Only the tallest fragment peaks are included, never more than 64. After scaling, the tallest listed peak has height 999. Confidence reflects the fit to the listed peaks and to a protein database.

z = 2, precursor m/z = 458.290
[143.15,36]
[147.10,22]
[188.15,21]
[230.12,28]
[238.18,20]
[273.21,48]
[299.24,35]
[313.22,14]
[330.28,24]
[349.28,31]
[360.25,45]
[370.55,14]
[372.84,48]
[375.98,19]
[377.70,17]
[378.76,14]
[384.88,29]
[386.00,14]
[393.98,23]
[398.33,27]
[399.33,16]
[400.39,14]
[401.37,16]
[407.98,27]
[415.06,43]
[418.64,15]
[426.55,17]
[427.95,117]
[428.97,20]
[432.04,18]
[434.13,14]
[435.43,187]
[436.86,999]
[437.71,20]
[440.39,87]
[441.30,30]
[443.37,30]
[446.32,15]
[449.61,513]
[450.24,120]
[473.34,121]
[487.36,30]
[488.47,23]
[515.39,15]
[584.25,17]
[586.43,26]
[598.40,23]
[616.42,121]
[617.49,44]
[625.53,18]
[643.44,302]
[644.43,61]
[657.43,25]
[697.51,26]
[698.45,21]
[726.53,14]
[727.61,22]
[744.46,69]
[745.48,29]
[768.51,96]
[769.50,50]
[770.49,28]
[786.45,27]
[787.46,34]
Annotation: 147.10 = y1; 273.21 = b2; 330.28 = b3; 360.25 = y3; 443.37 = b4; 449.61 = precursor-H2O++; 450.24 = precursor-NH3++; 473.34 = y4; 586.43 = y5; 643.44 = y6; 644.43 = y6 13C; 769.50 = b7; 770.49 = b7 13C
Rank 1: (+43.01)-TKGILGRK - 80%; TK(+43.01)GILGRK - 10%
Positional isomers that this scan does not fully resolve.
Protein match: Large ribosomal subunit protein uL3 (rplC, P42920)
Protein's organism: Bacillus subtilis

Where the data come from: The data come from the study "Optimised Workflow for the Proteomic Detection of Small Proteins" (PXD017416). The sample analysed here came from Bacillus subtilis subsp. subtilis str. 168. Proteins were proteolysed with trypsin. Precursor fragmentation: CID. Fragment masses are of low resolution, good to about 0.5 m/z.